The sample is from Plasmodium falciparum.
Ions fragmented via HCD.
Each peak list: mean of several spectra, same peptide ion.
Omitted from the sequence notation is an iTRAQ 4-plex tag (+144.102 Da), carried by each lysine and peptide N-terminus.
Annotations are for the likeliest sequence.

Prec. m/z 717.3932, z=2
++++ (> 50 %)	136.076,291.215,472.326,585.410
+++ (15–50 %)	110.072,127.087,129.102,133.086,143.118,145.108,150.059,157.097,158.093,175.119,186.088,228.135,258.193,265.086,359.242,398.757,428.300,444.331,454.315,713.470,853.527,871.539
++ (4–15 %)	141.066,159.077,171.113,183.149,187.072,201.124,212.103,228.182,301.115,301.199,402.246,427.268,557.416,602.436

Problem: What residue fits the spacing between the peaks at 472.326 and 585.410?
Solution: Difference 113.084, in line with leucine or isoleucine (L/I) (residue mass 113.084).

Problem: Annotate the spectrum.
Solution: 150.06: y1, 265.09: y2, 258.19: b1, 359.24: b2, 472.33: b3, 585.41: b4, 713.47: b5, 871.54: b7, 454.32: b3-H2O, 853.53: b7-H2O, 444.33: a3, 557.42: a4, 301.12: int NAD, 145.11: tag ion

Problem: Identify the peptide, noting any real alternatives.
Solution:
1. LTLLQTGINADM - 99%

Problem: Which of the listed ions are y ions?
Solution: y1 and y2.

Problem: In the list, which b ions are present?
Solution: b1, b2, b3, b4, b5 and b7.

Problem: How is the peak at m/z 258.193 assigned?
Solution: m/z 258.193, ion b1, the first residue (L), charge 1+.